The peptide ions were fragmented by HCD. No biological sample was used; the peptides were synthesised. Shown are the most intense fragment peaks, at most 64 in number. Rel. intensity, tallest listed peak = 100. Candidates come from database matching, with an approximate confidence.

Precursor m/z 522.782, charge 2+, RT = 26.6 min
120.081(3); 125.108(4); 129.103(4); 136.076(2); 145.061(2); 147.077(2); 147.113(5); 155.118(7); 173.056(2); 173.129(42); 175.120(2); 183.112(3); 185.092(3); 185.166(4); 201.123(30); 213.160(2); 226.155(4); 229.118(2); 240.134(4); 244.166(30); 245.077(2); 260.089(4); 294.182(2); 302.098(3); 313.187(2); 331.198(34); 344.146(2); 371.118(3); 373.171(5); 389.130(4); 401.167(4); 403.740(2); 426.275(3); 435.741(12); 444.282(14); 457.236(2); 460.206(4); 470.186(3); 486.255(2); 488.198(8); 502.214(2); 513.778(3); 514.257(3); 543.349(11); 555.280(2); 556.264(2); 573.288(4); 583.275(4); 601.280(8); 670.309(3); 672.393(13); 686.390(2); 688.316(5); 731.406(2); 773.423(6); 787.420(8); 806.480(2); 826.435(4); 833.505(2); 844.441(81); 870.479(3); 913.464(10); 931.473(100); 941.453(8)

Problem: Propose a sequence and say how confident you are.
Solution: LSGDEVLSPK
Probability correct: 0.99
Lower-ranked matches: nothing close

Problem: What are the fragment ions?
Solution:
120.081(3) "unassigned"; 125.108(4) "unassigned"; 129.103(4) "y1-H2O"; 136.076(2) "unassigned"; 145.061(2) "int SG"; 147.077(2) "unassigned"; 147.113(5) "y1"; 155.118(7) "unassigned"; 173.056(2) "int GD"; 173.129(42) "a2"; 175.120(2) "unassigned"; 183.112(3) "b2-H2O"; 185.092(3) "int SP"; 185.166(4) "int VL-CO"; 201.123(30) "b2"; 213.160(2) "int VL"; 226.155(4) "y2-H2O"; 229.118(2) "int EV"; 240.134(4) "b3-H2O"; 244.166(30) "y2"; 245.077(2) "int DE"; 260.089(4) "int SGD"; 294.182(2) "unassigned"; 302.098(3) "int GDE"; 313.187(2) "y3-H2O"; 331.198(34) "y3"; 344.146(2) "int DEV"; 371.118(3) "unassigned"; 373.171(5) "b4"; 389.130(4) "int SGDE"; 401.167(4) "int GDEV"; 403.740(2) "unassigned"; 426.275(3) "y4-H2O"; 435.741(12) "unassigned"; 444.282(14) "y4"; 457.236(2) "y9-H2O^2"; 460.206(4) "unassigned"; 470.186(3) "unassigned"; 486.255(2) "unassigned"; 488.198(8) "unassigned"; 502.214(2) "b5"; 513.778(3) "p-H2O^2"; 514.257(3) "unassigned"; 543.349(11) "y5"; 555.280(2) "unassigned"; 556.264(2) "unassigned"; 573.288(4) "a6"; 583.275(4) "b6-H2O"; 601.280(8) "b6"; 670.309(3) "unassigned"; 672.393(13) "y6"; 686.390(2) "unassigned"; 688.316(5) "unassigned"; 731.406(2) "unassigned"; 773.423(6) "unassigned"; 787.420(8) "y7"; 806.480(2) "unassigned"; 826.435(4) "y8-H2O"; 833.505(2) "unassigned"; 844.441(81) "y8"; 870.479(3) "unassigned"; 913.464(10) "y9-H2O"; 931.473(100) "y9"; 941.453(8) "unassigned"

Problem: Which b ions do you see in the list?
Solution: b2, b4, b5 and b6.

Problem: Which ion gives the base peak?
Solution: The annotation at m/z 931.473 is y9, which stands for the last 9 residues (SGDEVLSPK), charge 1+.

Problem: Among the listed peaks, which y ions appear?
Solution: y1, y2, y3, y4, y5, y6, y7, y8 and y9.

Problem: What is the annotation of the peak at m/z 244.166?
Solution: The peak at m/z 244.166 comes from y2, that is, the last 2 residues (PK), charge 1+.